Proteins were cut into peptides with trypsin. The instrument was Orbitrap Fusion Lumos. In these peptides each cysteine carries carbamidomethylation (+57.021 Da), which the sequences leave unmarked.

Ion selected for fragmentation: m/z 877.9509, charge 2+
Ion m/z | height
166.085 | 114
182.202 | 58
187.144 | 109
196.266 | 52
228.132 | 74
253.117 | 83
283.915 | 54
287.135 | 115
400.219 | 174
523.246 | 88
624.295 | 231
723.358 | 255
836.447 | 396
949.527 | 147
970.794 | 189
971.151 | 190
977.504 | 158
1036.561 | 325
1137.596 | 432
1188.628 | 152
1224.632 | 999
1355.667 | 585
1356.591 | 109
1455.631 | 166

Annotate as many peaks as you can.
523.246 → y5
624.295 → y6 +T
723.358 → y7 +V
836.447 → y8 +I
949.527 → y9 +L
1036.561 → y10 +S
1137.596 → y11 +T
1224.632 → y12 +S
1355.667 → y13 +M
287.135 → b3 +TAN
400.219 → b4 +L
228.132 → int(NL)

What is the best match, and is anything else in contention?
{"TANLMSTSLIVTSSSSR": "99%"}

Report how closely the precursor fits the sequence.
Theoretical m/z = 877.9513, thus error = -0.4 ppm.

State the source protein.
Ensconsin, isoform F (ens, A8JNK1), residues 682 to 698 (other genes whose proteins hold it: 1).

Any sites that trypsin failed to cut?
No missed cleavages.

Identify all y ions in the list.
y5, y6, y7, y8, y9, y10, y11, y12 and y13.